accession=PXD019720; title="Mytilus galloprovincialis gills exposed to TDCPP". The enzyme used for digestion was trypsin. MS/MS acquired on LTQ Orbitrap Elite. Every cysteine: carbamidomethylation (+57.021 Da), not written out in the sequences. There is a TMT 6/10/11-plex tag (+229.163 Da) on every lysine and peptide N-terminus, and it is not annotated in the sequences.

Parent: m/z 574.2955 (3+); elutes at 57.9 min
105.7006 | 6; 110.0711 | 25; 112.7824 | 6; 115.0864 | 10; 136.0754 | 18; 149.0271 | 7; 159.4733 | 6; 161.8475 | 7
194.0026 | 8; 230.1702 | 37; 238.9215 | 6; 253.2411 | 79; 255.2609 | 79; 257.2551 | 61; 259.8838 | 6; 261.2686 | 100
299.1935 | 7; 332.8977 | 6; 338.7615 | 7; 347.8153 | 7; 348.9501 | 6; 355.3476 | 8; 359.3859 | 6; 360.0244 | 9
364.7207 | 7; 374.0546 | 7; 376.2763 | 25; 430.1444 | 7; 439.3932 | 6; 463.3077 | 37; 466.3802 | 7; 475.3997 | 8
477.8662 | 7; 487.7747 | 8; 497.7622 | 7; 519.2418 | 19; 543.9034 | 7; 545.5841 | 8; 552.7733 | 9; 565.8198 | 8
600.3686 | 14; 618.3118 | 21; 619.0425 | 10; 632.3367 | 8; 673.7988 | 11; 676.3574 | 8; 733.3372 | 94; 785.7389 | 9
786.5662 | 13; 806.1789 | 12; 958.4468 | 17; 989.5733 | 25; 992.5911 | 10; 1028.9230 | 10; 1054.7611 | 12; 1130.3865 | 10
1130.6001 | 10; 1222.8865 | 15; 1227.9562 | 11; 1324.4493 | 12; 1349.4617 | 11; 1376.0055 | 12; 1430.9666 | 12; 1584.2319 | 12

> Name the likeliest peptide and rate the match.
CEVDPQYHSK
Estimated confidence: 99%

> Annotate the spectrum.
110.0711 = imm H, 136.0754 = imm Y, 230.1702 = whole tag, 376.2763 = y1, 463.3077 = y2, 519.2418 = b2, 600.3686 = y3, 618.3118 = b3, 733.3372 = b4, 958.4468 = b6

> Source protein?
K Homology domain-containing protein (MGAL_10B007732, A0A8B6CAW3), residues 1055 to 1064; the same sequence is also encoded elsewhere (other genes: 1).

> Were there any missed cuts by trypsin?
It has none.

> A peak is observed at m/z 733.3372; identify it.
For m/z 733.3372, the assignment is b4: the first 4 residues (CEVD), charge 1+.